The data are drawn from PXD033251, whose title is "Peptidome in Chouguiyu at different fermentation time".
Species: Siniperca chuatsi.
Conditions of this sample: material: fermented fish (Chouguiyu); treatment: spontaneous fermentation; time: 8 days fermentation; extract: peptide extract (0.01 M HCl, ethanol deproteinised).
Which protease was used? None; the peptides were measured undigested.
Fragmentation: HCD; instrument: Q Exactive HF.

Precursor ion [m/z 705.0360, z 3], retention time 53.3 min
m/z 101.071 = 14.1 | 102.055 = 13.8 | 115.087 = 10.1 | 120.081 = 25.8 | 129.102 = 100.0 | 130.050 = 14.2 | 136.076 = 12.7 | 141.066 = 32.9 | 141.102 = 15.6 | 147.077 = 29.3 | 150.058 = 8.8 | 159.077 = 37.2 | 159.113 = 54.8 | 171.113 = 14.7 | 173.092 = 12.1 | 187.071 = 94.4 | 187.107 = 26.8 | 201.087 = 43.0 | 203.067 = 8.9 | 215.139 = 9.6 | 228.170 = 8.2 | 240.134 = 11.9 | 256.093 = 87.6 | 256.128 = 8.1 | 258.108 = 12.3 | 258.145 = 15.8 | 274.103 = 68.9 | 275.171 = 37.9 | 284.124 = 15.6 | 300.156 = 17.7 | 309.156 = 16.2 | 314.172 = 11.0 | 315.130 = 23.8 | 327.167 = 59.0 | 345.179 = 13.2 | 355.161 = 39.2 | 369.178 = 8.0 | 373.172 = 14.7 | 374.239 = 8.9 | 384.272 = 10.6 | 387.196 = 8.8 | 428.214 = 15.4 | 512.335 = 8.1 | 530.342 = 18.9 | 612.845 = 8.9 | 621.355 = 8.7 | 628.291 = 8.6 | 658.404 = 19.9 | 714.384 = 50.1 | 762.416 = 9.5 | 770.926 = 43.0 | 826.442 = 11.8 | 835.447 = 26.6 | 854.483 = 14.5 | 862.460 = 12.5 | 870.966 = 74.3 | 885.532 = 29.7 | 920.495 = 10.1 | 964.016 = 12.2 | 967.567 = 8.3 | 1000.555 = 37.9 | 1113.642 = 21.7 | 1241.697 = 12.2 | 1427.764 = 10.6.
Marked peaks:
147.077 y1 +Q
275.171 y2 +K
374.239 y3 +V
530.342 y4 +R
658.404 y5 +Q
885.532 y7 +NL
1000.555 y8 +D
1113.642 y9 +I
1241.697 y10 +Q
621.355 y10 2+
1427.764 y12 +GE
714.384 y12 2+
770.926 y13 2+ +L
835.447 y14 2+ +E
870.966 y15 2+ +A
920.495 y16 2+ +V
964.016 y17 2+ +S
187.071 b2 +AD
274.103 b3 +S
373.172 b4 +V
130.050 y1-NH3
258.145 y2-NH3
612.845 y10-NH3 2+
762.416 y13-NH3 2+
826.442 y14-H2O 2+
862.460 y15-NH3 2+
256.093 b3-H2O
355.161 b4-H2O
159.077 a2
345.179 a4
159.113 int. SV-CO
171.113 int. VA
173.092 int. AE-CO
187.107 int. SV
201.087 int. AE
203.067 int. DS
228.170 int. VK
258.108 int. EQ
300.156 int. VAE
314.172 int. AEL
315.130 int. GEQ
384.272 int. RVK
428.214 int. LGEQ
101.071 imm. Q
102.055 imm. E
Interpretation: ADSVAELGEQIDNLQRVKQ
Reliability: near certain, 99%
Mods: none; Intensity explained: 75%; Measured neutral mass: 2112.086 Da